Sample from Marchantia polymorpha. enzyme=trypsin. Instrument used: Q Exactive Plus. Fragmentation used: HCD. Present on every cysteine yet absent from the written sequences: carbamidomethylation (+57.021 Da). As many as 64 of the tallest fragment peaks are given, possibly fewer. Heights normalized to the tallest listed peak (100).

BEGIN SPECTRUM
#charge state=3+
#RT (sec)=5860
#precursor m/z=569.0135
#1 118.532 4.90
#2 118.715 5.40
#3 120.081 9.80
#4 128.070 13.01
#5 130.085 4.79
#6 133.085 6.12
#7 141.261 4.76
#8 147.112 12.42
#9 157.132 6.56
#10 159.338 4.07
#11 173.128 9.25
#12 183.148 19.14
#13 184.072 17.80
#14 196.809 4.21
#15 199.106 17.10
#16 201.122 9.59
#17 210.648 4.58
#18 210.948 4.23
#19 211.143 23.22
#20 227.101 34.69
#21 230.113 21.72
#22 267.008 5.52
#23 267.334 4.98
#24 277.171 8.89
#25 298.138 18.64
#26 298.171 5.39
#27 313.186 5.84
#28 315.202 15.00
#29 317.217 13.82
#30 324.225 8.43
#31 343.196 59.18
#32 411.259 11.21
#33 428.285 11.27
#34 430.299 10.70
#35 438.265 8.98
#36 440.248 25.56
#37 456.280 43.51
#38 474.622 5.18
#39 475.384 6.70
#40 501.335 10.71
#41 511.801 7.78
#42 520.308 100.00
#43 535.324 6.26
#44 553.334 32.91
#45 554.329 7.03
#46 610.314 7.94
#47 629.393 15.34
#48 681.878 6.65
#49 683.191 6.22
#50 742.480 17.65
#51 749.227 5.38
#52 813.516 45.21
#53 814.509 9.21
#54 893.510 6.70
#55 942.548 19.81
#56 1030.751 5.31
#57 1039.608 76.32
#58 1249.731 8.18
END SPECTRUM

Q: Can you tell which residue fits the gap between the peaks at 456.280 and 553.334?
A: The separation is 97.054, consistent with proline (P) at residue mass 97.053.

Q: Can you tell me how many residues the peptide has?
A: 17 residues.

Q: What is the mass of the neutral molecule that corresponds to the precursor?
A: That works out to 1704.019 Da: (m/z − 1.00728) × 3.

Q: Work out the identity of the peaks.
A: 147.112: y(1)+ +K; 317.217: y(3)+ +GL; 430.299: y(4)+ +L; 501.335: y(5)+ +A; 629.393: y(6)+ +Q; 315.202: y(6)++; 742.480: y(7)+ +L; 813.516: y(8)+ +A; 942.548: y(9)+ +E; 1039.608: y(10)+ +P; 520.308: y(10)++; 1249.731: y(12)+ +PI; 201.122: b(2)+ +IS; 343.196: b(4)+ +AA; 456.280: b(5)+ +I; 553.334: b(6)+ +P; 130.085: y(1)-NH3+; 511.801: y(10)-NH3++; 438.265: b(5)-H2O+; 535.324: b(6)-H2O+; 173.128: a(2)+; 428.285: a(5)+; 183.148: int IP-CO; 199.106: int PE-CO; 211.143: int IP; 227.101: int PE; 230.113: int SAA; 298.138: int PEA; 313.186: int ALQ; 324.225: int IPI; 610.314: int PEALQA

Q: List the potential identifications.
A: ISAAIPIPEALQALGLK
Reliability: firm
Runners-up: -

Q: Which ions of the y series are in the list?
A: y1, y3, y4, y5, y6, y7, y8, y9, y10 and y12.

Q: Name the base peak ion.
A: m/z 520.308 corresponds to y(10)++, i.e. the last 10 residues (PEALQALGLK), charge 2+.